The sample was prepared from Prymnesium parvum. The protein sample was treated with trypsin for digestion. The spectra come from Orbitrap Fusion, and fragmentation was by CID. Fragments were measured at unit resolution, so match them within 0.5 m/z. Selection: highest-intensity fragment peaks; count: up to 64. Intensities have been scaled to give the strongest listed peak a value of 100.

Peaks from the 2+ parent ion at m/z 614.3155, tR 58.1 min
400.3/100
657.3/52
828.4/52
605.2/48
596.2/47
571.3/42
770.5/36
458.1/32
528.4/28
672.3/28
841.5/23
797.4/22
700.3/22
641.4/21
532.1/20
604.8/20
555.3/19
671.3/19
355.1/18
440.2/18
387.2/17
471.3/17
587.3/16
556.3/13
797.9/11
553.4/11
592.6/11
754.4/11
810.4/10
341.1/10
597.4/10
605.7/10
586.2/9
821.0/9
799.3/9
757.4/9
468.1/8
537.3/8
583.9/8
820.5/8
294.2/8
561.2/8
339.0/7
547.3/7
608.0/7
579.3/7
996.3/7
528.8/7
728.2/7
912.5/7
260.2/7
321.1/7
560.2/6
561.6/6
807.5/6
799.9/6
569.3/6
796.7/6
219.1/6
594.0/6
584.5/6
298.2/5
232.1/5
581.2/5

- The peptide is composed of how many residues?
  It contains 12 residues.

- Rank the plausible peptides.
  DSLAAIEQPAGR (0.99)

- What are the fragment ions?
  y2 = 232.1, b3-H2O = 298.2, b4 = 387.2, y4 = 400.3, b5-H2O = 440.2, b5 = 458.1, y5 = 528.4, b6 = 571.3, prec-H2O^2+ = 605.2, y6 = 657.3, a7 = 672.3, b7 = 700.3, y7 = 770.5, b8-H2O = 810.4, b8 = 828.4, y8 = 841.5, y9 = 912.5

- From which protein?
  SURF1-like protein (AB1Y20_005590, A0AB34J4K7), residues 178 to 189.

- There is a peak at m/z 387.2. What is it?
  m/z 387.2 is labelled b4, which refers to the first 4 residues (DSLA), charge 1+.

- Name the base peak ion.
  You are looking at y4 at m/z 400.3, which corresponds to the last 4 residues (PAGR), charge 1+.

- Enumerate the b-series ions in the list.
  b4, b5, b6, b7 and b8.